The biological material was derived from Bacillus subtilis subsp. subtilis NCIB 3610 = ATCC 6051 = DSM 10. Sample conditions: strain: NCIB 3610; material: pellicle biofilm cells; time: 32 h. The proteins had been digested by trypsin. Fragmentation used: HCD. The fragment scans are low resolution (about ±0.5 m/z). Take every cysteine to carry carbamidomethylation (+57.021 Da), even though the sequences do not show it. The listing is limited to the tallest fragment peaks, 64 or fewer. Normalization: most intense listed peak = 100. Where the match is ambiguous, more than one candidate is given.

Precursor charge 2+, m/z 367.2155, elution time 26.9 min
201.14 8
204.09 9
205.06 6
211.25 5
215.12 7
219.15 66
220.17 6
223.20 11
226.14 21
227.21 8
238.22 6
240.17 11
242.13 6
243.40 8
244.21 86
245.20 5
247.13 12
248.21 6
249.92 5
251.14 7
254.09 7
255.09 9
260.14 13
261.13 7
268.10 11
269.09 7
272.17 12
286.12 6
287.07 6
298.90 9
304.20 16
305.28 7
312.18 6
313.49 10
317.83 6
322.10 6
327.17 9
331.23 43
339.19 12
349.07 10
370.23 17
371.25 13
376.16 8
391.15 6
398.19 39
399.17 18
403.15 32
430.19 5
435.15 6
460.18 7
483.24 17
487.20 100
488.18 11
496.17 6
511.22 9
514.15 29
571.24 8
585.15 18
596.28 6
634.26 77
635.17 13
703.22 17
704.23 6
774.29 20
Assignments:
  244.21 y2
  331.23 y3
  430.19 y4
  487.20 y5
  634.26 y6
  247.13 b2
  304.20 b3
  403.15 b4
  226.14 y2-18
  286.12 b3-18
  219.15 a2
  488.18 y5 iso1
  635.17 y6 iso1
Peptide: VFGVSPK
P(correct): 99%
Formula: C35H56N8O9; Monoisotopic mass: 732.4170 Da; Bonds covered: 5 of 6; Taxon: Bacillus subtilis; Measured neutral mass: 732.416 Da